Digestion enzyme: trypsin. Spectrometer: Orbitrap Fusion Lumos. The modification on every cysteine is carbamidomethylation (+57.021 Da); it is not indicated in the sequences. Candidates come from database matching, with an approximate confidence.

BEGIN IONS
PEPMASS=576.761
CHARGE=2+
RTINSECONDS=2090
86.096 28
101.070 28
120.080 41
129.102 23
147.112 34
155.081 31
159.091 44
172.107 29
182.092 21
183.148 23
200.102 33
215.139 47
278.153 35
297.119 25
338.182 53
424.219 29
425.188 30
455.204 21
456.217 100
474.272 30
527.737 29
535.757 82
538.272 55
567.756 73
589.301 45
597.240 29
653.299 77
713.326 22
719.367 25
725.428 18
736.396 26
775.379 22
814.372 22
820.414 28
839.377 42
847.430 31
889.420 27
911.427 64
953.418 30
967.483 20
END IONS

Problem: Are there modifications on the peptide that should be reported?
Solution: Yes, list oxidation on M7.

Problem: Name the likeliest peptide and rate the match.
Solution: QANWDLM(+15.99)MK
Match confidence: fairly high

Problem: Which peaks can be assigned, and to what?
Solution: 653.30 (y(5)) | 567.76 (p-H2O++) | 538.27 (y(4)) | 589.30 (y(5)-CH4SO) | 159.09 (imm(W)) | 839.38 (y(6)) | 278.15 (y(2)) | 147.11 (y(1)) | 200.10 (b(2)) | 425.19 (y(3)) | 474.27 (y(4)-CH4SO) | 953.42 (y(7)) | 172.11 (a(2)) | 597.24 (b(5)-H2O) | 101.07 (a(1)) | 86.10 (imm(L/I)) | 889.42 (y(7)-CH4SO) | 297.12 (b(3)-NH3) | 129.10 (y(1)-H2O) | 775.38 (y(6)-CH4SO) | 182.09 (b(2)-H2O)